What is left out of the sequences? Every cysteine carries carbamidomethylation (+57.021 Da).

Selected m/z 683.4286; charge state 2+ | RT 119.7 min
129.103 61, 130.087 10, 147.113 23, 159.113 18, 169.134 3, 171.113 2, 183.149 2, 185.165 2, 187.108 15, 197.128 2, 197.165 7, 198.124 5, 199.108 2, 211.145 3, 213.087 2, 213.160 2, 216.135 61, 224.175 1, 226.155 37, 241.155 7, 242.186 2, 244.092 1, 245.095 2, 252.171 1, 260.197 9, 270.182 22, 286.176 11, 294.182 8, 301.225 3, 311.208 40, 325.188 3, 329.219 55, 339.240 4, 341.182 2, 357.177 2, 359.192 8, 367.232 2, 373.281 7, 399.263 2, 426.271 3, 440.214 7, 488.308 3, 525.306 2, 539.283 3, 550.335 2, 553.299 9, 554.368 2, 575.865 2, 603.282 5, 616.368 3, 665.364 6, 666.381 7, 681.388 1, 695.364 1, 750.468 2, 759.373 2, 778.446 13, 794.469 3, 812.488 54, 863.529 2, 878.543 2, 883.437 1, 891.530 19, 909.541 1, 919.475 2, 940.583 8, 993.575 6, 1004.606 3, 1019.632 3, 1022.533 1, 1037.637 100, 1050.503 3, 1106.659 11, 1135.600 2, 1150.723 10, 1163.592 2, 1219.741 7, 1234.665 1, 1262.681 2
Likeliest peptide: SKLPKPVQDLIK, confident, 99%
Bonds covered: 9 of 11 | Neutral mass: 1364.843 Da | Order taken from the database: S1-K2, P6-V7
Fragment annotation:
- 147.113: y1
- 260.197: y2
- 373.281: y3
- 488.308: y4
- 616.368: y5
- 812.488: y7
- 940.583: y8
- 1037.637: y9
- 1150.723: y10
- 575.865: y10^2
- 216.135: b2
- 329.219: b3
- 426.271: b4
- 554.368: b5
- 878.543: b8
- 993.575: b9
- 1106.659: b10
- 1219.741: b11
- 129.103: y1-18
- 130.087: y1-17
- 242.186: y2-18
- 1019.632: y9-18
- 198.124: b2-18
- 199.108: b2-17
- 311.208: b3-18
- 367.232: b7-17^2
- 301.225: a3
- 169.134: int PV-28
- 183.149: int LP-28
- 197.128: int PV
- 211.145: int LP
- 226.155: int PK
- 244.092: int QD
- 325.188: int PVQ
- 339.240: int KLP
- 357.177: int QDL
- 440.214: int PVQD
- 550.335: int PKPVQ
- 553.299: int PVQDL
- 665.364: int PKPVQD
- 666.381: int PVQDLI

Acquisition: Sample species: Homo sapiens. Experimental condition: strain: HEK293T; material: cells; method: Q Exactive, data-dependent MS/MS. The digestion used trypsin. Fragmentation technique: HCD.